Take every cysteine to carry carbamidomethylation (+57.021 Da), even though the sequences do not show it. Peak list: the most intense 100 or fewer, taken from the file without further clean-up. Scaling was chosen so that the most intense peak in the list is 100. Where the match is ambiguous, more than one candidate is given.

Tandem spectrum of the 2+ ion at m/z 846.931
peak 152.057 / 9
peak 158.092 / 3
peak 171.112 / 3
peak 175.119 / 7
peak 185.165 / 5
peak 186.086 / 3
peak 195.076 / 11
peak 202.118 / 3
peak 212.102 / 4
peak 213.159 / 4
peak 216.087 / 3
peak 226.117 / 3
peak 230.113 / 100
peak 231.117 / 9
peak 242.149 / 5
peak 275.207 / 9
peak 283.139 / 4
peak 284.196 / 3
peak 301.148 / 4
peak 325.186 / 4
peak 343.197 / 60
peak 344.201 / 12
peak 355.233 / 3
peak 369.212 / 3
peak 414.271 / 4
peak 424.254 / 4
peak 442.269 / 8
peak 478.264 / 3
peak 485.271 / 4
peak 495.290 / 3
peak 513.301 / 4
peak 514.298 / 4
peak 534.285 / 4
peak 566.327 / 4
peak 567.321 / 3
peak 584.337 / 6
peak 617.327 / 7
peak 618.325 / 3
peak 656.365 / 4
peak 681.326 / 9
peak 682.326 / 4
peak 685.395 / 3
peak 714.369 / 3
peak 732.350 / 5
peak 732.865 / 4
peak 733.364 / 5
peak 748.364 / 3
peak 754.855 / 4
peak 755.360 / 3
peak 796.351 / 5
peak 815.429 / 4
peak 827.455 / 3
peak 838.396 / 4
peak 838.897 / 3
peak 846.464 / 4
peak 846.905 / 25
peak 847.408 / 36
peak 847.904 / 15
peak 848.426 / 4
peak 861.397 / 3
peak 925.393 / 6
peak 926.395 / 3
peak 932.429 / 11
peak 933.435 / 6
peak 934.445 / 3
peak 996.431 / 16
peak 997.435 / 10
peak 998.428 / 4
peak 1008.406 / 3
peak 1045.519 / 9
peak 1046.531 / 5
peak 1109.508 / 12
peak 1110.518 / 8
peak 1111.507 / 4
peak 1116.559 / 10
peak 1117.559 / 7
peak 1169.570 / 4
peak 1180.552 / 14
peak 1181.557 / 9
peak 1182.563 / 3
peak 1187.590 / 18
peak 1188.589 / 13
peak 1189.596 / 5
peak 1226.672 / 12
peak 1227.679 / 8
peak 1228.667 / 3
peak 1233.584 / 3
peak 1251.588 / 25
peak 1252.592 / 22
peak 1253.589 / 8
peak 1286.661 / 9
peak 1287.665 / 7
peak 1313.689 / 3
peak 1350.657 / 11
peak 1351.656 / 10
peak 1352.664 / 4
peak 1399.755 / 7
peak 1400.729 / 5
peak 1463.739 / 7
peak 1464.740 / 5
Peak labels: 171.112 internal-VA; 185.165 internal-LV-CO; 202.118 a2; 212.102 b2-H2O; 213.159 internal-LV; 230.113 b2; 231.117 b2 isotope; 242.149 internal-QL; 275.207 y2; 284.196 internal-LVA; 325.186 b3-H2O; 343.197 b3; 344.201 b3 isotope; 355.233 internal-LVAA; 414.271 a4; 424.254 b4-H2O; 442.269 b4; 495.290 b5-H2O; 513.301 b5; 534.285 y5; 566.327 b6-H2O; 584.337 b6; 617.327 y6-CH4SO; 618.325 y6-CH4SO isotope; 681.326 y6; 682.326 y6 isotope; 732.350 y7-CH4SO; 796.351 y7; 861.397 y8-CH4SO; 925.393 y8; 926.395 y8 isotope; 932.429 y9-CH4SO; 933.435 y9-CH4SO isotope; 934.445 y9-CH4SO 2nd isotope; 996.431 y9; 997.435 y9 isotope; 1045.519 y10-CH4SO; 1046.531 y10-CH4SO isotope; 1109.508 y10; 1110.518 y10 isotope; 1116.559 y11-CH4SO; 1117.559 y11-CH4SO isotope; 1180.552 y11; 1181.557 y11 isotope; 1182.563 y11 2nd isotope; 1187.590 y12-CH4SO; 1188.589 y12-CH4SO isotope; 1189.596 y12-CH4SO 2nd isotope; 1233.584 y12-H2O; 1251.588 y12; 1252.592 y12 isotope; 1253.589 y12 2nd isotope; 1286.661 y13-CH4SO; 1287.665 y13-CH4SO isotope; 1350.657 y13; 1351.656 y13 isotope; 1352.664 y13 2nd isotope; 1463.739 y14; 1464.740 y14 isotope
First choice: TQLVAALAEDM[Oxidation]GSDKK - 0.99
Molecular formula: C70H121N19O27S | Monoisotopic mass: 1691.8400 Da | Intensity explained: 71% | From protein: DNA-binding protein HU (hup, Q5LM20) | Protein's organism: Ruegeria pomeroyi | Residues the ladder does not order: T1-Q2, G12-D14

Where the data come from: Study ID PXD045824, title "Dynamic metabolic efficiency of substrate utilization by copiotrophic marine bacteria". The study covers Alteromonas macleodii and Ruegeria pomeroyi DSS-3. Recorded for this sample: strain: DSS-3; material: cells; medium: glucose + acetate. The digest was prepared with trypsin. Run on Orbitrap Fusion.